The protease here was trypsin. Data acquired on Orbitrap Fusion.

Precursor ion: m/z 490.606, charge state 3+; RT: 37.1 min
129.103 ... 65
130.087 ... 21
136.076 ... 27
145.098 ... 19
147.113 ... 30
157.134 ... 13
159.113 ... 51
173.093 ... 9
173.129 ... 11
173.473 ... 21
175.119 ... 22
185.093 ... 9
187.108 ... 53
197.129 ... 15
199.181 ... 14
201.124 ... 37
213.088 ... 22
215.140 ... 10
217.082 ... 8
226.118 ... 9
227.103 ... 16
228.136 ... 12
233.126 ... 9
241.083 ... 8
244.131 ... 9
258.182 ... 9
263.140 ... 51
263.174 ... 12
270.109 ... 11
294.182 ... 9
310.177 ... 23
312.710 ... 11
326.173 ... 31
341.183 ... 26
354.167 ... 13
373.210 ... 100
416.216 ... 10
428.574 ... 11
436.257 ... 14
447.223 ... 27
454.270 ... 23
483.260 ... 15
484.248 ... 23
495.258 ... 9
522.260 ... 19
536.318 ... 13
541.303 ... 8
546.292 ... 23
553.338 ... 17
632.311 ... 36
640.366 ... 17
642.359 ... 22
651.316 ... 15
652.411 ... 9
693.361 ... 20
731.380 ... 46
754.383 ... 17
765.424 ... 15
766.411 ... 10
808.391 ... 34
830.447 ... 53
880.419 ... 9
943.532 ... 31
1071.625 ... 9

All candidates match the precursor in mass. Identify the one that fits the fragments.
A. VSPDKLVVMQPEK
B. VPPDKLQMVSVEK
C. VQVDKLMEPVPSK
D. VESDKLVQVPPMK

Choice A (VSPDKLVVMQPEK).

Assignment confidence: 0.99
Peaks accounted for:
373.210: y3
129.103: y1-H2O
187.108: b2
830.447: y7
159.113: a2
731.380: y6
632.311: y5
943.532: y8
147.113: y1
341.183: int PDK
454.270: int PDKL
484.248: y4-NH3
642.359: y11^2
130.087: y1-NH3
640.366: b6
553.338: int PDKLV
483.260: y4-H2O
536.318: y9^2
428.574: y11^3
1071.625: y9